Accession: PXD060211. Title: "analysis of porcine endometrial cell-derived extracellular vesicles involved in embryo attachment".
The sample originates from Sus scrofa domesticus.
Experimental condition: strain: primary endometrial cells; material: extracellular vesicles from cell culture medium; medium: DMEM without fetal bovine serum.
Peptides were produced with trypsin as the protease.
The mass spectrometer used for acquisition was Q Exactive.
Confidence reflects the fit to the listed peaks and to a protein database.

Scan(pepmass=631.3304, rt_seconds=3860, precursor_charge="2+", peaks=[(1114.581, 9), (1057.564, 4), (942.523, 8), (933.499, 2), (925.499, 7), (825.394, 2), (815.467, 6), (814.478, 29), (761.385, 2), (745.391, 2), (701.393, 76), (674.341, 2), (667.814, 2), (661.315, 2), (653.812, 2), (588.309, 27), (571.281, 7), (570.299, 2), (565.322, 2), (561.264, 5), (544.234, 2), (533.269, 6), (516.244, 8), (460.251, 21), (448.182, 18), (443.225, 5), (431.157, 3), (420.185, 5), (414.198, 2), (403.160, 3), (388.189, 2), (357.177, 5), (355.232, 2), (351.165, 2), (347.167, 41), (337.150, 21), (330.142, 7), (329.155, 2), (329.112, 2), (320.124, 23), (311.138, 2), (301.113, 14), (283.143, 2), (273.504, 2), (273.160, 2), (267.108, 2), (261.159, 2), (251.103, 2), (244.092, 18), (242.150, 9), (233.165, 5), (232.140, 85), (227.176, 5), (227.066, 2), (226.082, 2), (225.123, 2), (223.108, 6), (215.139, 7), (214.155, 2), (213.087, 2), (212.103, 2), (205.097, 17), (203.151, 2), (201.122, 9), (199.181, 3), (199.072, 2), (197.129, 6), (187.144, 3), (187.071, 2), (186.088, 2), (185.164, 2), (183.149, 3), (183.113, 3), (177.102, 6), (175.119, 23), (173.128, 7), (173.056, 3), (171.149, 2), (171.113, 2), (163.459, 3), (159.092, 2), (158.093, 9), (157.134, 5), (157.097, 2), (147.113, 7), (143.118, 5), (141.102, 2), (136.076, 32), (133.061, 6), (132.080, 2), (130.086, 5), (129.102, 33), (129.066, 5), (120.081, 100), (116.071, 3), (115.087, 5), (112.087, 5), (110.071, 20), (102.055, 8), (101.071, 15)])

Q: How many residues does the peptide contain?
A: Residue count: 11.

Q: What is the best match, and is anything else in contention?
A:
- FGDQILQIDGR (prob. 0.99)

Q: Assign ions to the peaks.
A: 175.119: y1, 232.140: y2, 347.167: y3, 460.251: y4, 588.309: y5, 701.393: y6, 814.478: y7, 1057.564: y9, 1114.581: y10, 205.097: b2, 320.124: b3, 448.182: b4, 561.264: b5, 158.093: y1-NH3, 329.155: y3-H2O, 330.142: y3-NH3, 443.225: y4-NH3, 570.299: y5-H2O, 571.281: y5-NH3, 431.157: b4-NH3, 544.234: b5-NH3, 177.102: a2, 420.185: a4, 533.269: a5, 173.056: int GD, 199.181: int IL-CO, 214.155: int QI-CO, 227.176: int IL, 242.150: int QI, 244.092: int DQ, 301.113: int GDQ, 355.232: int QIL, 357.177: int DQI, 414.198: int GDQI, 101.071: imm. Q, 112.087: imm. R-NH3, 120.081: imm. F